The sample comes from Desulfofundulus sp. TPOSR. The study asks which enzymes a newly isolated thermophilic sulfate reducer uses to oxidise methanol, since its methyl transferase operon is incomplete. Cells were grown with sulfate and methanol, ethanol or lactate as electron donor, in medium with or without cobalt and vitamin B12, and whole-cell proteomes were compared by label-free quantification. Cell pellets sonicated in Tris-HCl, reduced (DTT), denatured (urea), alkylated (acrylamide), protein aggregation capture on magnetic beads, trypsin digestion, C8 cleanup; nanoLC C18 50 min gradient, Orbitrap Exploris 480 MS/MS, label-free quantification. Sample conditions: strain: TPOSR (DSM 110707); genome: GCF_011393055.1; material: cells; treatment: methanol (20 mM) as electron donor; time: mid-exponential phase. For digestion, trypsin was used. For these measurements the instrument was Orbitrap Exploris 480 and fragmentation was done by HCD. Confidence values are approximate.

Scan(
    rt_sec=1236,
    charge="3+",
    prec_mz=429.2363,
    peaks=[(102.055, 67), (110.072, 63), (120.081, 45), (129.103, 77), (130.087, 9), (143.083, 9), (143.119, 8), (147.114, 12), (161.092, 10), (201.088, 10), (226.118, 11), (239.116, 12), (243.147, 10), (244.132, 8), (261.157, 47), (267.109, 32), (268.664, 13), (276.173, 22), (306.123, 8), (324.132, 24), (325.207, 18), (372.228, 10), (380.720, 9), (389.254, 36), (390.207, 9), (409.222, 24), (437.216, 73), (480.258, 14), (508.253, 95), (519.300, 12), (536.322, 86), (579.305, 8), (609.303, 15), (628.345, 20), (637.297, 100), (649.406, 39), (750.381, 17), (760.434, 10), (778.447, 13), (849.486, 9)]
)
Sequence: HEGLAELFKNK
Confidence: 99%
Other candidates: n/a
PTMs: none | Formula: C58H92N16O17 | Monoisotopic mass: 1284.6826 Da | Error: +3.4 ppm | Matched intensity: 94% | Backbone bonds with an ion: 9 of 10 | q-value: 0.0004 | Residues whose order the peaks leave open: H1-E2
Interpreted peaks: imm(E) = 102.055; imm(H) = 110.072; imm(F) = 120.081; y1-H2O = 129.103; y1-NH3 = 130.087; y1 = 147.114; int(AE) = 201.088; a2 = 239.116; y2-H2O = 243.147; y2-NH3 = 244.132; y2 = 261.157; b2 = 267.109; y4(2+) = 268.664; int(FK) = 276.173; b3-H2O = 306.123; b3 = 324.132; y5(2+) = 325.207; y3-NH3 = 372.228; y6-H2O(2+) = 380.720; y3 = 389.254; int(ELF) = 390.207; a4 = 409.222; b4 = 437.216; a5 = 480.258; b5 = 508.253; y4-NH3 = 519.300; y4 = 536.322; a6 = 609.303; b6 = 637.297; y5 = 649.406; b7 = 750.381; y6-H2O = 760.434; y6 = 778.447; y7 = 849.486